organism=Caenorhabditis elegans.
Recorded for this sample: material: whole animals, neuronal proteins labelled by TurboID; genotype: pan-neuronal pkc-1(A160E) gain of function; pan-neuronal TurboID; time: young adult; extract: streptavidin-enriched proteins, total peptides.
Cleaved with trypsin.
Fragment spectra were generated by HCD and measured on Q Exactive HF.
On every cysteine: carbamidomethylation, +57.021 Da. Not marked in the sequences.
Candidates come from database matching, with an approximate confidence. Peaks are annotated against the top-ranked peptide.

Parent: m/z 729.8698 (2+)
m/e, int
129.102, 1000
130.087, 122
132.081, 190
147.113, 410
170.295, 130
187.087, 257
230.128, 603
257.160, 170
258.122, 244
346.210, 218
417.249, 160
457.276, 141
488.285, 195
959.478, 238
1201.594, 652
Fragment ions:
147.113 y1 +K
346.210 y3 +AQ
417.249 y4 +A
488.285 y5 +A
959.478 y9
1201.594 y12 +GGK
258.122 b2 +AW
129.102 y1-H2O
130.087 y1-NH3
257.160 y2-H2O
230.128 a2
Peptide call: AWGGKDENIAAAQK
Confidence in the match: 90%
Mods: none | Monoisotopic mass: 1457.7263 Da | Share of listed intensity explained: 85% | Cleavages seen: 6 of 13 | Source protein: Fructose-bisphosphate aldolase 2 (aldo-2, P46563) | Species: Caenorhabditis elegans | Precursor neutral mass: 1457.725 Da